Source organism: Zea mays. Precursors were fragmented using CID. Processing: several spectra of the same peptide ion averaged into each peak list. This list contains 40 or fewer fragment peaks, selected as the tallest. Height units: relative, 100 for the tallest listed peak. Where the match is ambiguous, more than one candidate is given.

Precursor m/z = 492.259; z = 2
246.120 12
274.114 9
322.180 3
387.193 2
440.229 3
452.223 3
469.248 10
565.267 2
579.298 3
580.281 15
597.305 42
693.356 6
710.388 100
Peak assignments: 246.120 [a_2]; 274.114 [b_2]; 322.180 [y_2]; 387.193 [b_3]; 452.223 [y_3-NH3]; 469.248 [y_3]; 579.298 [y_4-H2O]; 580.281 [y_4-NH3]; 597.305 [y_4]; 693.356 [y_5-NH3]; 710.388 [y_5]
Candidate: SWLQFFR - 99%
Modifications: none | Molecular formula: C49H66N12O10 | Calculated monoisotopic mass: 982.5025 Da | Matched intensity: 98% | Residues the ladder does not order: S1-W2, F6-R7